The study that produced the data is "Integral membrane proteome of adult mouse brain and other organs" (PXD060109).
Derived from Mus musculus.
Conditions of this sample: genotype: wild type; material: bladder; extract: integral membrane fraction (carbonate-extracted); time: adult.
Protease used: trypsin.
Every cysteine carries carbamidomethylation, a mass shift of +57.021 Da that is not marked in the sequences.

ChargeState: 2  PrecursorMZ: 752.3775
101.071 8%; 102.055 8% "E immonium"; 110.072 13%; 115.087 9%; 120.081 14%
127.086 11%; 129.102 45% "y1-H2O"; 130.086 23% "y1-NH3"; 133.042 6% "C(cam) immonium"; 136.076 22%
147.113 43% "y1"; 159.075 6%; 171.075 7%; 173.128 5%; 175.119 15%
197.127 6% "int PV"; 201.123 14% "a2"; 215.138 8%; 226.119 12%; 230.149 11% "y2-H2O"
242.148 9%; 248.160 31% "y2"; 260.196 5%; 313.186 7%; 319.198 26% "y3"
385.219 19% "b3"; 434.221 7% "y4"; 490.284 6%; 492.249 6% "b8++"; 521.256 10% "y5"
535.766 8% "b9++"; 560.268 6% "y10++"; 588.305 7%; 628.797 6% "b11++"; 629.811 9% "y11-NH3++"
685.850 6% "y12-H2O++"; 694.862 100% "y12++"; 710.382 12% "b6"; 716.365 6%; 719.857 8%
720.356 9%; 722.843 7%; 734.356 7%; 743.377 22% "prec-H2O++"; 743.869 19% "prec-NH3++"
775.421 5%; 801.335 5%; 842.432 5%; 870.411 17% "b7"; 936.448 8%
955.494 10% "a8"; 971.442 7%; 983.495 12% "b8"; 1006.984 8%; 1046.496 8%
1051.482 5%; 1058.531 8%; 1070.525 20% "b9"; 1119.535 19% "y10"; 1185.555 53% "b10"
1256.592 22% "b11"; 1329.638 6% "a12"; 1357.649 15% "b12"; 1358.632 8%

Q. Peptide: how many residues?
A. A total of 13 residues.

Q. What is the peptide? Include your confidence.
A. DLRPVECLSDATK
Chance of being right: 99%

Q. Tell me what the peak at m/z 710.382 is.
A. Ion: b6. m/z: 710.382. Corresponds to the first 6 residues (DLRPVE), charge 1+.